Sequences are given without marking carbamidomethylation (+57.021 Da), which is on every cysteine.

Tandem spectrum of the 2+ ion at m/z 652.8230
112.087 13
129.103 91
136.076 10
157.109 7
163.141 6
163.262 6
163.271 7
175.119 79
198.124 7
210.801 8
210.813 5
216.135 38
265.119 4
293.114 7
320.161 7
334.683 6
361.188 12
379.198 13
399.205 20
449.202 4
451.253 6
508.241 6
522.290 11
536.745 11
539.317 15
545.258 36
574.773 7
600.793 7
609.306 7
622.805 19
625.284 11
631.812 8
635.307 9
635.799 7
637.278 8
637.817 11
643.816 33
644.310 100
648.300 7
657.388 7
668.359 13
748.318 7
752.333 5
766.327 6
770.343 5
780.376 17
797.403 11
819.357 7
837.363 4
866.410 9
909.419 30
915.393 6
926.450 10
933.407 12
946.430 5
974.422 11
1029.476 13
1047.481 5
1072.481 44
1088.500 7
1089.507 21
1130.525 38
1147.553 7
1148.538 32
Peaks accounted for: y1 (175.119), y4 (539.317), y5 (668.359), y5^2+ (334.683), y6 (797.403), y6^2+ (399.205), y7 (926.450), y8 (1089.507), y8^2+ (545.258), y9^2+ (609.306), b2 (216.135), b3 (379.198), b4 (508.241), b5 (637.278), b6 (766.327), b7 (837.363), b8 (974.422), b9 (1130.525), y1-H2O (157.109), y3-NH3 (451.253), y4-NH3 (522.290), y6-NH3 (780.376), y7-NH3 (909.419), y8-NH3 (1072.481), y8-NH3^2+ (536.745), y9-NH3^2+ (600.793), b2-H2O (198.124), b3-H2O (361.188), b6-H2O (748.318), b7-H2O (819.357), a8 (946.430), precursor-H2O^2+ (643.816), precursor-NH3^2+ (644.310), internal-YE-CO (265.119), internal-YE (293.114), imm R-NH3 (112.087), imm Y (136.076)
Candidate: SKYEEEAHRR
Certainty: secure
Other candidates: nothing close
Monoisotopic mass: 1303.6269 Da
Precursor error: +3.5 ppm
Bonds covered: 9 of 9
Source protein: Keratin, type II cytoskeletal 78 (KRT78, Q8N1N4)
Location: 199-208
Measured neutral mass: 1303.631 Da
Residues whose order the peaks leave open: none

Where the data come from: The sample analysed here came from Homo sapiens. The sample: material: stimulated saliva; extract: LysC and trypsin digest; method: nano-LC C18 reversed phase, Q Exactive HF, top12 DDA HCD. Enzyme used for proteolysis: trypsin. Frag. method: HCD.